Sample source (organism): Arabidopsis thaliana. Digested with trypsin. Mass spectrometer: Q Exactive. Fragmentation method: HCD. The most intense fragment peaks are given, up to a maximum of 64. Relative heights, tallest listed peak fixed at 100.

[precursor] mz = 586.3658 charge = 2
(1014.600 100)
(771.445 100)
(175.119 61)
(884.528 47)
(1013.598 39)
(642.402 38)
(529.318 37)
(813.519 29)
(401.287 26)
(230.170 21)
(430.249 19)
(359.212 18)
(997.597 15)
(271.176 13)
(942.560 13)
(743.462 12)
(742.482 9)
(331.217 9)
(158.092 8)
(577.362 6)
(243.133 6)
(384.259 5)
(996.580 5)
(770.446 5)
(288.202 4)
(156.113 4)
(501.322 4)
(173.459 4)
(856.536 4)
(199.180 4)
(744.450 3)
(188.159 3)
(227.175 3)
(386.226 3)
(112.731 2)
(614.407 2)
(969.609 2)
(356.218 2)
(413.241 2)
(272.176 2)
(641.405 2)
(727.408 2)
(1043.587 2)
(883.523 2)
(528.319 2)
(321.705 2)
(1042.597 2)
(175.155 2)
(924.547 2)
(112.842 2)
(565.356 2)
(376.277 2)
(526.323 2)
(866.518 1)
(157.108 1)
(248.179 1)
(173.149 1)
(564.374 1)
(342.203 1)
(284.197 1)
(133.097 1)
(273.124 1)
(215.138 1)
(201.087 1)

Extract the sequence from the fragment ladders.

Given a precursor m/z of 586.3658 and a charge of 2+, the neutral mass equals 1170.717 Da.

Stepping through the y ions from the C-terminus, beginning from water plus a proton (19.018):
y1 175.119: +156.101 = R
y2 288.202: +113.083 = L/I
y3 401.287: +113.085 = L/I
y? 742.482: +341.195 = a gap of unknown composition
y? 813.519: +71.037 = A
Subtract the last y ion from the whole peptide (MH+): 358.21 = E with the terminal +229.16

The b series is read from the N-terminus and starts from a proton (1.007):
b1 359.212: +358.205 = E with the terminal +229.16
b2 430.249: +71.037 = A
b3 529.318: +99.069 = V
b4 642.402: +113.084 = L/I
b5 771.445: +129.043 = E
b6 884.528: +113.083 = L/I
Spacing between the final b ion and MH+ minus water: 269.19 = possibly L/I + R

Spectrum assigned to [+229.1629]-EAVLELLR (calc. 1170.718 Da). The ladders do not distinguish L from I.

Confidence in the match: 99%
Peak labels:
771.445  b5
175.119  y1
884.528  b6
642.402  b4
529.318  b3
813.519  y7
401.287  y3
230.170  intact tag
430.249  b2
359.212  b1
271.176  y2-NH3
742.482  y6
331.217  a1
158.092  y1-NH3
577.362  parent-H2O++
243.133  LE internal
384.259  y3-NH3
288.202  y2
501.322  a3
856.536  a6
199.180  LL-CO internal
227.175  LL internal
614.407  a4
356.218  LEL internal
413.241  AVLE internal
866.518  b6-H2O
157.108  y1-H2O
342.203  VLE internal
284.197  AVL internal
215.138  LE-CO internal